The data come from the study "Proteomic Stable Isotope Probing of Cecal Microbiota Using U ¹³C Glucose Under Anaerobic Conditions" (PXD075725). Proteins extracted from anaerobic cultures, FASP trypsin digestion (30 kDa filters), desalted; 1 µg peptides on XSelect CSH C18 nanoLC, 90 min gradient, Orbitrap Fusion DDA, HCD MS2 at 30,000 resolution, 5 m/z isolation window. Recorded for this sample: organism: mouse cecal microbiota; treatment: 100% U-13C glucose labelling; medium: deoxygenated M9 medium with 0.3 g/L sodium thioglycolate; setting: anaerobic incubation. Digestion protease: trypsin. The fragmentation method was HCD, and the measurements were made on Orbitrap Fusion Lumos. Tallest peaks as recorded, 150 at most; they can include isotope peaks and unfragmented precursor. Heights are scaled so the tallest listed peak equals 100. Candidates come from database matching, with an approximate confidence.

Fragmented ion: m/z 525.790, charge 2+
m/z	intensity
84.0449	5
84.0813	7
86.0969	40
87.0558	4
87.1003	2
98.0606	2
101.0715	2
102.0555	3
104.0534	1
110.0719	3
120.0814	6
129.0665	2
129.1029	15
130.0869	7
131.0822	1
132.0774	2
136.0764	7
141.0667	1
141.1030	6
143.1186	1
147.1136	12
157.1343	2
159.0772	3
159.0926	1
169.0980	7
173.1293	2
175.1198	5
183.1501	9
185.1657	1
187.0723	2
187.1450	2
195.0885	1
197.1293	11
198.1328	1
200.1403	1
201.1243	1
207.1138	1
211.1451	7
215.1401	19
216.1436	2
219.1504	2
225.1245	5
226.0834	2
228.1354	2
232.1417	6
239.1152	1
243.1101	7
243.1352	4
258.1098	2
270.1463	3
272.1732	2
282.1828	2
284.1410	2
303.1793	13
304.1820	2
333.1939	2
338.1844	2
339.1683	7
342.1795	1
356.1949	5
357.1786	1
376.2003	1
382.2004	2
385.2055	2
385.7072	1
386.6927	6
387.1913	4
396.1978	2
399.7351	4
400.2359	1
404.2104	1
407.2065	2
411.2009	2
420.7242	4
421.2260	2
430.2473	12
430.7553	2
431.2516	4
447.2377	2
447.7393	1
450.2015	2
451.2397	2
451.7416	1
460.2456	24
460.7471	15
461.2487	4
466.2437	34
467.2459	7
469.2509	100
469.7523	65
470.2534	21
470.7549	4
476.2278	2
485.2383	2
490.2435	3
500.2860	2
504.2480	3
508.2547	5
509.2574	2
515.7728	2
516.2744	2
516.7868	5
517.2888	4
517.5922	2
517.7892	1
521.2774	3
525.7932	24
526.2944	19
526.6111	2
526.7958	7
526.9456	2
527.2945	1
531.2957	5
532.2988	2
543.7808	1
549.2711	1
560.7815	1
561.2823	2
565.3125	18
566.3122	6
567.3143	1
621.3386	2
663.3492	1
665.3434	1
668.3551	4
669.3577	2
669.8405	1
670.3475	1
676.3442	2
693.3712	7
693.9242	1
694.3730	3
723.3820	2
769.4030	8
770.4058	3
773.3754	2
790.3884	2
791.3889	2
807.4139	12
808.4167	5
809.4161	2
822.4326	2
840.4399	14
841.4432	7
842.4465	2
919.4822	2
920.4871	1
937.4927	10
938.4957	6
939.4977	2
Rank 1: IPATHTPWK - 0.99
Formula: C50H75N13O12
Matched intensity: 62%
Bond coverage: 8 of 8
Observed mass: 1049.565 Da
Order not fixed by the main ion series: none
Matched peaks:
469.2509 → y8^2
469.7523 → y8^2 iso1
86.0969 → Imm-L/I
460.2456 → y8-H2O^2
525.7932 → precursor^2
470.2534 → y8^2 iso2
526.2944 → precursor^2 iso1
460.7471 → y8-H2O^2 iso1
129.1029 → y1-H2O
840.4399 → y7
147.1136 → y1
430.2473 → y3
937.4927 → y8
183.1501 → a2
769.4030 → y6
841.4432 → y7 iso1
169.0980 → int(PA)
84.0813 → Imm-K-NH3
211.1451 → b2
130.0869 → y1-NH3
526.7958 → precursor^2 iso2
141.1030 → int(PA-CO)
938.4957 → y8 iso1
516.7868 → precursor-H2O^2
508.2547 → int(PATHT)
531.2957 → y4
461.2487 → y8-H2O^2 iso2
470.7549 → y8^2 iso3
431.2516 → y3 iso1
420.7242 → y7^2
517.2888 → precursor-H2O^2 iso1
668.3551 → y5
770.4058 → y6 iso1
270.1463 → int(PAT)
110.0719 → Imm-H
385.2055 → y6^2
87.1003 → Imm-L/I iso1
284.1410 → int(PW)
333.1939 → y2
842.4465 → y7 iso2
421.2260 → y7^2 iso1
621.3386 → b6
939.4977 → y8 iso2
822.4326 → y7-H2O
282.1828 → b3
407.2065 → int(PATH)
411.2009 → int(ATHT)
532.2988 → y4 iso1
669.3577 → y5 iso1
509.2574 → int(PATHT) iso1
919.4822 → y8-H2O
376.2003 → y6-H2O^2
517.7892 → precursor-H2O^2 iso2
385.7072 → y6^2 iso1
527.2945 → precursor^2 iso3
920.4871 → y8-H2O iso1
239.1152 → int(TH)
159.0926 → Imm-W